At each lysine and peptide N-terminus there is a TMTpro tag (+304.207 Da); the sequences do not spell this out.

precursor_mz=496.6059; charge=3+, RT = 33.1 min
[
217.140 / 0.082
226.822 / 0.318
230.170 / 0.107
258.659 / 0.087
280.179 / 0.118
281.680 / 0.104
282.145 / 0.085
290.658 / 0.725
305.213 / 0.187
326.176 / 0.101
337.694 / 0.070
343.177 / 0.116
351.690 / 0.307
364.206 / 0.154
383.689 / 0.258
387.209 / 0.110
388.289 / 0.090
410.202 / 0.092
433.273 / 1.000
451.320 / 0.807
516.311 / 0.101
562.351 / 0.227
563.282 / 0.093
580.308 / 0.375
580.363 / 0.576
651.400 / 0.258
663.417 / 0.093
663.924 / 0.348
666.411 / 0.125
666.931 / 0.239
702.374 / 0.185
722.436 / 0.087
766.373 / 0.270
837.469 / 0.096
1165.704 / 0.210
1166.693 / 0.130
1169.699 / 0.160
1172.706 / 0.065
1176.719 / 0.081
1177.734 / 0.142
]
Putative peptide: QM[Oxidation]ADAAEK
Confidence: 99%
Theoretical neutral mass: 1486.7947 Da
Precursor mass error: +0.8 ppm
Backbone bonds with an ion: 7 of 7
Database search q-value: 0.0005
Source protein: Putative hydrolase (Bd0978, Q6MP85)
Location: 146-153
Neutral mass: 1486.796 Da
Interpreted peaks: {"433.273": "b1", "451.320": "y1", "580.363": "y2", "580.308": "b2", "766.373": "b4", "651.400": "y3", "562.351": "y2-H2O", "305.213": "cleaved tag", "702.374": "b4-CH4SO", "281.680": "y2-H2O^2+", "516.311": "b2-CH4SO", "837.469": "y5", "563.282": "b2-NH3", "722.436": "y4"}

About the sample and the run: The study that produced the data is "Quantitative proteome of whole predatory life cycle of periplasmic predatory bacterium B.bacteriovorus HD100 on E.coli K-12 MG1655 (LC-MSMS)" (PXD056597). Organism of origin: Bdellovibrio bacteriovorus HD100. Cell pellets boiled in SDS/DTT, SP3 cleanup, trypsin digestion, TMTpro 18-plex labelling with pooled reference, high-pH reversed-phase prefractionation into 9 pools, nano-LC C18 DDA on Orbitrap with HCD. Experimental condition: strain: HD100 and K-12 MG1655; material: cell pellet; genotype: wild type; medium: Ca/HEPES buffer. Digestion of the proteins employed trypsin. Acquisition instrument: Orbitrap Fusion Lumos.